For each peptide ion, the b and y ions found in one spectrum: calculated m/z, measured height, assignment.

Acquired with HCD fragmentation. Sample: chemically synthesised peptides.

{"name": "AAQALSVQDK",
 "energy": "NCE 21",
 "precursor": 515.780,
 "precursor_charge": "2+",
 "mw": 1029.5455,
 "ions": {"444.743": [100, "y(8)^2+"], "760.420": [87, "y(7)"], "576.299": [86, "y(5)"], "689.383": [61, "y(6)"], "271.140": [50, "b(3)"], "342.177": [40, "b(4)"], "455.261": [32, "b(5)"], "143.081": [24, "b(2)"], "888.479": [21, "y(8)"], "489.267": [20, "y(4)"], "480.261": [18, "y(9)^2+"], "390.198": [13, "y(3)"], "262.140": [10, "y(2)"], "542.293": [7, "b(6)"], "147.113": [3, "y(1)"], "769.420": [3, "b(8)"], "884.447": [3, "b(9)"], "345.195": [2, "y(6)^2+"], "641.362": [2, "b(7)"], "959.516": [1, "y(9)"]}}

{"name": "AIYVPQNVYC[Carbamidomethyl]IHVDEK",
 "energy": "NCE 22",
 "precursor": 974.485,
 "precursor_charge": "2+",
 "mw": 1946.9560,
 "ions": {"751.359": [100, "y(12)^2+"], "1501.710": [100, "y(12)"], "348.192": [53, "b(3)"], "447.260": [28, "b(4)"], "800.893": [21, "y(13)^2+"], "882.425": [20, "y(14)^2+"], "627.310": [8, "y(5)"], "1063.488": [8, "y(8)"], "276.155": [6, "y(2)"], "391.182": [6, "y(3)"], "185.128": [4, "b(2)"], "885.483": [4, "b(8)"], "900.424": [4, "y(7)"], "1276.599": [4, "y(10)"], "1557.788": [4, "b(13)"], "1672.815": [4, "b(14)"], "490.251": [3, "y(4)"], "1458.720": [3, "b(12)"], "740.394": [2, "y(6)"], "1048.546": [2, "b(9)"], "1162.556": [2, "y(9)"], "1321.661": [2, "b(11)"], "1600.779": [2, "y(13)"], "1208.577": [1, "b(10)"], "1404.658": [1, "y(11)"], "1763.842": [1, "y(14)"]}}

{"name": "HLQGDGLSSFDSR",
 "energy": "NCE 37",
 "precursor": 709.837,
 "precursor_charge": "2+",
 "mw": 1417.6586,
 "ions": {"262.151": [100, "y(2)"], "251.150": [72, "b(2)"], "868.416": [44, "y(8)"], "1168.523": [30, "y(11)"], "1040.464": [24, "y(10)"], "1281.607": [16, "y(12)"], "175.119": [11, "y(1)"], "698.310": [10, "y(6)"], "611.278": [5, "y(5)"], "983.443": [5, "y(9)"], "551.257": [4, "b(5)"], "377.178": [3, "y(3)"], "379.209": [3, "b(3)"], "524.246": [2, "y(4)"], "608.279": [2, "b(6)"], "811.394": [2, "y(7)"], "1157.522": [2, "b(11)"]}}